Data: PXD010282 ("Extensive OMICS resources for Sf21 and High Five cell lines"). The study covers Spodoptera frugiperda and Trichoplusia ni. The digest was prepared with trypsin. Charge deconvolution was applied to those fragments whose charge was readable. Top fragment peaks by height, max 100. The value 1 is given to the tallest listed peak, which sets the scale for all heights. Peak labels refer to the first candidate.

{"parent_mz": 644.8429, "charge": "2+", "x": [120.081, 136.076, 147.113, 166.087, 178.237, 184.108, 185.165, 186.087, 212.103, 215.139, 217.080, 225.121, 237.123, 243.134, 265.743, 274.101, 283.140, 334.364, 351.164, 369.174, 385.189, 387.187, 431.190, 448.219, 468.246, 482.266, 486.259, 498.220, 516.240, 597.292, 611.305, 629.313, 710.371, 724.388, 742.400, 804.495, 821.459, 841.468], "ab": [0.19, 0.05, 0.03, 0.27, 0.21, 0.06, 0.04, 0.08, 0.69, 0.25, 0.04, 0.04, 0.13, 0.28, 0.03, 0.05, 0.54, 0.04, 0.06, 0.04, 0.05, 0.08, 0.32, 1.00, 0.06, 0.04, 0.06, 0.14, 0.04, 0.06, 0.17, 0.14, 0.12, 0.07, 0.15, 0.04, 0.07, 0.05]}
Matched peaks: 166.087: y1; 237.123: y2; 351.164: y3; 448.219: y4; 243.134: b2; 629.313: b6; 742.400: b7; 841.468: b8; 431.190: y4-NH3; 225.121: b2-H2O; 611.305: b6-H2O; 724.388: b7-H2O; 215.139: a2; 184.108: PN-CO internal; 186.087: NA internal; 212.103: PN internal; 217.080: SE internal; 274.101: SEG internal; 283.140: PNA internal; 387.187: ISEG internal; 120.081: imm. F
Rank 1: ELISEGLVPNAF 99%
PTMs: none
Calculated mass: 1287.6711 Da
Explained intensity: 80%
Protein: Leucine-rich PPR motif-containing protein, mitochondrial (LOC113497831, A0A7E5VYJ3)
Species: Trichoplusia ni
Termini: one end was not made by the enzyme